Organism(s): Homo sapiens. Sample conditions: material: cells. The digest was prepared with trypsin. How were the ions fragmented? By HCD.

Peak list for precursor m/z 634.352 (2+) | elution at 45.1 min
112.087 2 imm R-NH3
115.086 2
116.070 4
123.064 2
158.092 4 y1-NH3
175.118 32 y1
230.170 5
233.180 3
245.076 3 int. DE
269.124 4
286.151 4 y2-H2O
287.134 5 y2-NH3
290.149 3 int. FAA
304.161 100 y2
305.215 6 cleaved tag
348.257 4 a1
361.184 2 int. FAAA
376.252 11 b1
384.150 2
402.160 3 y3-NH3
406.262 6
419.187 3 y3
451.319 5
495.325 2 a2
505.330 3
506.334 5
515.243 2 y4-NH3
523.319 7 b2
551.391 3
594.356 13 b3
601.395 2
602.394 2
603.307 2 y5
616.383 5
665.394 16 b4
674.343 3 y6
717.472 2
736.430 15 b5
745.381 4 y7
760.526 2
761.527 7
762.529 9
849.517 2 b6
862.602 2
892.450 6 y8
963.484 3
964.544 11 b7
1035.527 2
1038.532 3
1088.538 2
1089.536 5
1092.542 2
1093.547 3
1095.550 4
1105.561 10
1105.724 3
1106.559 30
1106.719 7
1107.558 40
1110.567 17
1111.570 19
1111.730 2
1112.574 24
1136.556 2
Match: (+304.21)-AFAAALDER
How sure: secure, 99%
Also possible: none
Chemical formula: C50[13C]7H91N13[15N]2O17 | Cleavages seen: 8 of 8 | Source protein: Triple functional domain protein (TRIO, O75962) | Taxon: Homo sapiens | Neutral mass: 1266.689 Da